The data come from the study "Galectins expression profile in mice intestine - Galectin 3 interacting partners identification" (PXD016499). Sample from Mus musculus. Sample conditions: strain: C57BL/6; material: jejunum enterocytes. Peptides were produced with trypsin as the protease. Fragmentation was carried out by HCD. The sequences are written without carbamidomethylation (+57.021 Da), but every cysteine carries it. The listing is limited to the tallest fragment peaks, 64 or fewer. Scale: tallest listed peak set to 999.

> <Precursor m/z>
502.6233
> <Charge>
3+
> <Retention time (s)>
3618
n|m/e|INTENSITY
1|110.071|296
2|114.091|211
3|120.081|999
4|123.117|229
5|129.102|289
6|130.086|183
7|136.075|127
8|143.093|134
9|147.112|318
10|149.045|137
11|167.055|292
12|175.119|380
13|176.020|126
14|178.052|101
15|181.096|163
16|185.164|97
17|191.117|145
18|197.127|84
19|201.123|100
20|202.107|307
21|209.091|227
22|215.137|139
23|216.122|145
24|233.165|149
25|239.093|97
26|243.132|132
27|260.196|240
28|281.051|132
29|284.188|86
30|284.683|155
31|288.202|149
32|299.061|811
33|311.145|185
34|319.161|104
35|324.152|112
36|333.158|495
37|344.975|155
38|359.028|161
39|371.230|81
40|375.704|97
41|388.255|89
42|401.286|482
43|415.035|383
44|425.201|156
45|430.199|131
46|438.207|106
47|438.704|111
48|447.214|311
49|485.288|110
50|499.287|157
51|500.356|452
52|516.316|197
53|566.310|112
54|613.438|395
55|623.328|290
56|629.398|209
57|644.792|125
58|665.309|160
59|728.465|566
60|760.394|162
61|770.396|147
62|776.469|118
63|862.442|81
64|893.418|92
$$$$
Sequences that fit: {"(+42.01)-TRHNNLDLVIIR": 0.40, "something unlisted": 0.60}
Precursor neutral mass: 1504.848 Da
Matched peaks:
ion	m/z
y(6)	728.465
b(5)(2+)	333.158
y(3)	401.286
y(4)	500.356
y(5)	613.438
y(1)	175.119
b(7)(2+)	447.214
imm(H)	110.071
b(5)	665.309
y(2)	288.202
b(5)-H2O(2+)	324.152
b(7)-NH3(2+)	438.704
b(7)-H2O(2+)	438.207
b(7)	893.418